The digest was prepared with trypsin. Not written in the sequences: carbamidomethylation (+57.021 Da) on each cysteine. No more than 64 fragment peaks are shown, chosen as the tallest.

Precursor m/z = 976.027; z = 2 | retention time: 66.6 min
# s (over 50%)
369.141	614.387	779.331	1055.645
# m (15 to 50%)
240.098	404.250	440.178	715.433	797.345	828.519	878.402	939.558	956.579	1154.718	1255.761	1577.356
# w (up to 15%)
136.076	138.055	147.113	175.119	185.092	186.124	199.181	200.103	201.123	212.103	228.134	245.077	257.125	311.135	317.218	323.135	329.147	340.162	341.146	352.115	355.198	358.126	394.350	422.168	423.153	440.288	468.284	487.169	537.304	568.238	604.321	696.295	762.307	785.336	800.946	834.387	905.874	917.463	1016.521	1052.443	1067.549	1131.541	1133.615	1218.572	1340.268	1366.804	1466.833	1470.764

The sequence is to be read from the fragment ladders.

Precursor: m/z 976.027; charge: 2+; neutral mass: 1950.039 Da.

Start at 19.018 (water plus a proton) and follow the y series from the C-terminus:
y1 147.113: +128.095 = K
y3 317.218: +170.105 = possibly A + V, or G + L/I
y4 404.250: +87.032 = S
y6 614.387: +210.137 = possibly L/I + P
y7 715.433: +101.046 = T
y8 828.519: +113.086 = L/I
y9 956.579: +128.060 = Q
y10 1055.645: +99.066 = V
y11 1154.718: +99.073 = V
y12 1255.761: +101.043 = T
Gap from the last y ion to MH+: 695.29 = a gap, not read here

b ions: N-terminus first, starting mass one proton (1.007):
b? 240.098: +239.091 = a gap, not read here
b? 369.141: +129.043 = E
b? 440.178: +71.037 = A
b? 568.238: +128.060 = Q
b? 696.295: +128.057 = Q
b? 797.345: +101.050 = T

That gives {239.091}EAQQTVVQLT{210.137}S{170.105}K; these steps do not settle the rest. L is written for L/I.

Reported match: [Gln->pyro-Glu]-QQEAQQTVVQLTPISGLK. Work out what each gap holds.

- [Gln->pyro-Glu]-QQ: calculated 239.091, observed 239.091
- PI: calculated 210.137, observed 210.137
- GL: calculated 170.106, observed 170.105
Calculated mass 1950.042 Da; observed 1950.039 Da.

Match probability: 99%
Labelled peaks: 147.113 y1, 200.103 AQ internal, 201.123 TV internal, 212.103 a2, 228.134 VQ internal, 240.098 b2, 257.125 QQ internal, 311.135 QEA-H2O internal, 317.218 y3, 329.147 QEA internal, 341.146 a3, 352.115 b3-NH3, 355.198 PISG internal, 369.141 b3, 404.250 y4, 422.168 b4-H2O, 423.153 b4-NH3, 440.178 b4, 440.288 VVQL internal, 468.284 PISGL internal, 568.238 b5, 614.387 y6, 696.295 b6, 715.433 y7, 779.331 b7-H2O, 797.345 b7, 828.519 y8, 878.402 b8-H2O, 939.558 y9-NH3, 956.579 y9, 1055.645 y10, 1154.718 y11, 1255.761 y12, 1366.804 y13-NH3